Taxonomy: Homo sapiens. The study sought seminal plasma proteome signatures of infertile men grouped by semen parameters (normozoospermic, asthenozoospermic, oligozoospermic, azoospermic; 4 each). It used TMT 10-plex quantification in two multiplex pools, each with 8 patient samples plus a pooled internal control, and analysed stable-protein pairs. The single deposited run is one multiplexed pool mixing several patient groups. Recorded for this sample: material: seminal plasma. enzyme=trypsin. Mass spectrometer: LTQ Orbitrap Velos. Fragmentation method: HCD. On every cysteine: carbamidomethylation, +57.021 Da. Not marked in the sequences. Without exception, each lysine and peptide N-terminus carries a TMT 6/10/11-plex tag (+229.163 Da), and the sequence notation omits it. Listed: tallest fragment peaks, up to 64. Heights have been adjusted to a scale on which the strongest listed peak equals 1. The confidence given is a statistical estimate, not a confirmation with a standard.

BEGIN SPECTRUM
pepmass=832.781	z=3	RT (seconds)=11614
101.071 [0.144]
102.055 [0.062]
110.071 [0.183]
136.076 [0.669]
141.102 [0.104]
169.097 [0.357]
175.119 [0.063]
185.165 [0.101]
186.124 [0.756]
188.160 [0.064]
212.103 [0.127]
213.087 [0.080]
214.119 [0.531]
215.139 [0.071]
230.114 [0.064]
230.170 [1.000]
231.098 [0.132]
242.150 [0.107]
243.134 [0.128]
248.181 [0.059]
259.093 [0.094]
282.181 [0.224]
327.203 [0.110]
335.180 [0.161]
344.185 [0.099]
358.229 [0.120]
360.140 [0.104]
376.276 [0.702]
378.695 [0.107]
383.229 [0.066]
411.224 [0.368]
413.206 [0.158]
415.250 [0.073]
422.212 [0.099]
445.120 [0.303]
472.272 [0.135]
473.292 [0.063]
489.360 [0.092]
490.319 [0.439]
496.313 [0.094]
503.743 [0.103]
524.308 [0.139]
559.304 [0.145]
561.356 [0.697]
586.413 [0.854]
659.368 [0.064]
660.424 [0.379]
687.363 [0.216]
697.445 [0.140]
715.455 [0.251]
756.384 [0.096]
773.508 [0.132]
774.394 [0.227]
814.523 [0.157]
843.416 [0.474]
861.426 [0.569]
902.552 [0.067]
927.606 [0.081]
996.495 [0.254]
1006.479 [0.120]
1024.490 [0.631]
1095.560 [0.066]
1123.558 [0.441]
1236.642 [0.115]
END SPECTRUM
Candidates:
* QGGSQSSYVLQTEELVANK - very high
Formula: C102[13C]8H180N26[15N]2O37 | Intensity explained: 61% | Source protein: Semenogelin-1 (SEMG1, P04279) | Location: 187-205 | Protein's organism: Homo sapiens | Precursor neutral mass: 2495.321 Da
Fragment ions: 101.071 = imm Q | 102.055 = imm E | 136.076 = imm Y | 212.103 = int. QT-H2O | 213.087 = int. TE-H2O | 215.139 = int. EL-CO | 230.114 = int. QT | 230.170 = whole tag | 231.098 = int. TE | 242.150 = int. LQ | 243.134 = int. EL | 259.093 = int. EE | 358.229 = b1 | 360.140 = int. TEE | 376.276 = y1 | 415.250 = b2 | 472.272 = b3 | 473.292 = y2-NH3 | 490.319 = y2 | 559.304 = b4 | 561.356 = y3 | 659.368 = a5 | 660.424 = y4 | 687.363 = b5 | 756.384 = b6-H2O | 773.508 = y5 | 774.394 = b6 | 843.416 = b7-H2O | 861.426 = b7 | 902.552 = y6 | 996.495 = a8 | 1006.479 = b8-H2O | 1024.490 = b8 | 1095.560 = a9 | 1123.558 = b9 | 1236.642 = b10